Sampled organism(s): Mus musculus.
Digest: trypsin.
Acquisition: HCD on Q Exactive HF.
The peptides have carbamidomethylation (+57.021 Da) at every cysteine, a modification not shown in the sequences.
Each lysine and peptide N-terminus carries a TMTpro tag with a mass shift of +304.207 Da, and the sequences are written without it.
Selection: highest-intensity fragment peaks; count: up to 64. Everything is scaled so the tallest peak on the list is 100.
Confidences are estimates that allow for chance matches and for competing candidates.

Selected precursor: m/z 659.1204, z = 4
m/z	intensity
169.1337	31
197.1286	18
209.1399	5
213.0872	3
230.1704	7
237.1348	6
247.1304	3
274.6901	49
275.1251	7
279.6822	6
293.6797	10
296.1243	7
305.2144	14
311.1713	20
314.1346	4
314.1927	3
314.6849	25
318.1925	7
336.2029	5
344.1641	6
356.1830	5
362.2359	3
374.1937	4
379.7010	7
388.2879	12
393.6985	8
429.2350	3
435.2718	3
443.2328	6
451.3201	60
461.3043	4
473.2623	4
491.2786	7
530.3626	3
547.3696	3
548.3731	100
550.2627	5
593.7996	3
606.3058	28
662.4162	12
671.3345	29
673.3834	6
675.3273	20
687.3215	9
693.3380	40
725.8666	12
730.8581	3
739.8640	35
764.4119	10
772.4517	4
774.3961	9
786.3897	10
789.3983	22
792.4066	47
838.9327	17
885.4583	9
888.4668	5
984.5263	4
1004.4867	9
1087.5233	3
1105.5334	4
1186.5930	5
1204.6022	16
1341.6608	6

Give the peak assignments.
{"451.3201": "y1", "548.3731": "y2", "274.6901": "y2(2+)", "662.4162": "y3", "362.2359": "b1", "491.2786": "b2", "606.3058": "b3", "693.3380": "b4", "792.4066": "b5", "1004.4867": "b7", "1105.5334": "b8", "1204.6022": "b9", "1341.6608": "b10", "671.3345": "b10(2+)", "739.8640": "b11(2+)", "789.3983": "b12(2+)", "838.9327": "b13(2+)", "888.4668": "b14(2+)", "530.3626": "y2-H2O", "675.3273": "b4-H2O", "774.3961": "b5-H2O", "1087.5233": "b8-H2O", "1186.5930": "b9-H2O", "730.8581": "b11-H2O(2+)", "764.4119": "a5", "169.1337": "int VP-CO", "197.1286": "int VP", "209.1399": "int VH-CO", "213.0872": "int PD", "237.1348": "int VH", "247.1304": "int HH-CO", "275.1251": "int HH", "296.1243": "int PDT-H2O", "311.1713": "int PVN", "314.1346": "int PDT", "336.2029": "int HVV", "374.1937": "int VHH", "435.2718": "int HVVV", "473.2623": "int VHHV", "550.2627": "int PDTVH", "687.3215": "int PDTVHH", "305.2144": "intact tag"}

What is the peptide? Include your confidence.
GEDSVPDTVHHVVVPVNPK (high, 99%)

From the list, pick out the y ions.
y1, y2 and y3.

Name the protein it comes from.
ATP-dependent RNA helicase DDX1 (Ddx1, Q91VR5), residues 433 to 451.